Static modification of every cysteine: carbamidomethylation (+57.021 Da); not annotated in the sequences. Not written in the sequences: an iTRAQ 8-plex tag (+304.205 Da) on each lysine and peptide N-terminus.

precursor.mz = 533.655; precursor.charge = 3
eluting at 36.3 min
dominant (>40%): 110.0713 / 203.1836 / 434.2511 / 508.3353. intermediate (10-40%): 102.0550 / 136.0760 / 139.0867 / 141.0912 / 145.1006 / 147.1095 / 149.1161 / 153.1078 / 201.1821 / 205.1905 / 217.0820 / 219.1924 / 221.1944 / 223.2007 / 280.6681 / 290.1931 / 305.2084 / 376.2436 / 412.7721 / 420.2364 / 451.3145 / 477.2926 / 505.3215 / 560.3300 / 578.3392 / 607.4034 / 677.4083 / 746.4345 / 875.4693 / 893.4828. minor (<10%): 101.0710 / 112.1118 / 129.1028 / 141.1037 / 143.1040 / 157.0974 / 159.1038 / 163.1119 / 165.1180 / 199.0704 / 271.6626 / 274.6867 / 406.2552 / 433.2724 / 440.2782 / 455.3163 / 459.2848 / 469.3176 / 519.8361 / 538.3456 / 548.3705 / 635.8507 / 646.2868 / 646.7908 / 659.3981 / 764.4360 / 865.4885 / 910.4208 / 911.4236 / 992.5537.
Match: ATTVSEVVGK
Assignment confidence: 0.99
PTMs: only the fixed ones; Formula: C56[13C]14H123N17[15N]2O22; Cleavages seen: 9 of 9; Protein match: Long-chain-fatty-acid--CoA ligase ACSBG1 (ACSBG1, A0A8C2P757); Measured neutral mass: 1597.943 Da
Ions assigned: 102.06: immonium E | 305.21: cleaved tag | 376.24: b1 | 451.31: y1 | 459.28: b2-H2O | 477.29: b2 | 508.34: y2 | 560.33: b3-H2O | 578.34: b3 | 607.40: y3 | 659.40: b4-H2O | 677.41: b4 | 746.43: b5-H2O | 764.44: b5 | 865.49: a6 | 875.47: b6-H2O | 893.48: b6 | 992.55: b7

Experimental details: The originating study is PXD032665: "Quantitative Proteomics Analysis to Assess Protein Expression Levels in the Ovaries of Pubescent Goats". The material is from Capra hircus. Experimental condition: strain: Anhui white goat; material: ovary; itraq mix: prepubertal and pubertal ovaries. The digest was prepared with trypsin. Note that the instrument was Q Exactive HF.